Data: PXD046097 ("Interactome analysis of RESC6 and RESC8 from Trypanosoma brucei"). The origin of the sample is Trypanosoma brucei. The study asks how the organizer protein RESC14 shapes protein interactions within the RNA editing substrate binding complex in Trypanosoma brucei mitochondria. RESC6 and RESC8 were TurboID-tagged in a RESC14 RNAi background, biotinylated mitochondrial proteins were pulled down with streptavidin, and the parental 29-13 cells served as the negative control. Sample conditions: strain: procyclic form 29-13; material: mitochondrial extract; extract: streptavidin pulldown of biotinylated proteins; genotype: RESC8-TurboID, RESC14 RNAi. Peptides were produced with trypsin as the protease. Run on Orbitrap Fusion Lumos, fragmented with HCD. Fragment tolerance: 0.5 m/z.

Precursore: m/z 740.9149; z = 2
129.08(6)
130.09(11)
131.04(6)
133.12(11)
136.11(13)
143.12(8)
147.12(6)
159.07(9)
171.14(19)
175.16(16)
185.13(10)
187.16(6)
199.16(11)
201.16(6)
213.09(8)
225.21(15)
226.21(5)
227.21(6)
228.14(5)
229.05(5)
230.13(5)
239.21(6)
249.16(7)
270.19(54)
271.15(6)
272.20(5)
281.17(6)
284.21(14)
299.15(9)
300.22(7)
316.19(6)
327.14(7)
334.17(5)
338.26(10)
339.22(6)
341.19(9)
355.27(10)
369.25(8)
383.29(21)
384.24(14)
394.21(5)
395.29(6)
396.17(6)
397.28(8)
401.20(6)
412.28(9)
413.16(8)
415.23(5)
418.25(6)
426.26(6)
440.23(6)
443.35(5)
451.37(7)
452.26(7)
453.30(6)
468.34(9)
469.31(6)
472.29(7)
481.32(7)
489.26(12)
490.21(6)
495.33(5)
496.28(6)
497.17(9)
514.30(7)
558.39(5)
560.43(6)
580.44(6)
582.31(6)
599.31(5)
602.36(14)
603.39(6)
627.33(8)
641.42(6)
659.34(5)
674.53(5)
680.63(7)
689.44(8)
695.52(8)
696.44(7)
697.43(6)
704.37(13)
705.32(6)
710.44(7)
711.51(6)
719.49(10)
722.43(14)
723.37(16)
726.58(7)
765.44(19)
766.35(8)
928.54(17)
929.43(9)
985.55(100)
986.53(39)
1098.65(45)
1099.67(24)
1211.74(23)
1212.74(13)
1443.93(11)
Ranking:
- GLVLLGYYIANER | very high
Error: +4.5 ppm
Taxon: Trypanosoma brucei
Observed mass: 1479.815 Da
Order not fixed by the main ion series: G1-L2, N11-E12
What each peak is: 136.11 [immonium Y], 143.12 [a2], 171.14 [b2], 175.16 [y1], 270.19 [b3], 355.27 [a4], 383.29 [b4], 401.20 [y3-NH3], 418.25 [y3], 468.34 [a5], 472.29 [y4-NH3], 489.26 [y4], 496.28 [b5], 602.36 [y5], 603.39 [y5 isotope], 765.44 [y6], 766.35 [y6 isotope], 928.54 [y7], 929.43 [y7 isotope], 985.55 [y8], 986.53 [y8 isotope], 1098.65 [y9], 1099.67 [y9 isotope], 1211.74 [y10], 1212.74 [y10 isotope]